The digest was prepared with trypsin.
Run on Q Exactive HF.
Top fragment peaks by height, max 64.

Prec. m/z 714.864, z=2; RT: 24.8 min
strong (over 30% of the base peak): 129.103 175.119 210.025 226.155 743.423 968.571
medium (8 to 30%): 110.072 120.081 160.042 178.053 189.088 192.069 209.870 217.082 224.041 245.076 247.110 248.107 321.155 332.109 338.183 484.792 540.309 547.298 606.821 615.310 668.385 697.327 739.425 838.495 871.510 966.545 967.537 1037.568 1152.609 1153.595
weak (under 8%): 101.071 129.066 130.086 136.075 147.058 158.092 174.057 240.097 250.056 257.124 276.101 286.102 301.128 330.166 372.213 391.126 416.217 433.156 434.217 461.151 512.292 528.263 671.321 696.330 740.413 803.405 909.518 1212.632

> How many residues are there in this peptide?
Peptide length = 12 residues.

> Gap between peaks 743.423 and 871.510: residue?
The two peaks differ by 128.087; this matches lysine (K), residue mass 128.095.

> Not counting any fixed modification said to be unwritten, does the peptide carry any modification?
Modifications to report: none.

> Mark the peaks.
175.119 (y1 +R), 434.217 (y3 +MQ), 547.298 (y4 +L), 743.423 (y6 +PV), 372.213 (y6^2), 871.510 (y7 +K), 968.571 (y8 +P), 484.792 (y8^2), 1212.632 (y10 +DE), 606.821 (y10^2), 217.082 (b2 +SE), 332.109 (b3 +D), 461.151 (b4 +E), 158.092 (y1-17), 540.309 (y9-18^2), 189.088 (a2), 433.156 (a4), 101.071 (Imm-Q)

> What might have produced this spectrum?
SEDEPKPVLMQR
Confidence: near certain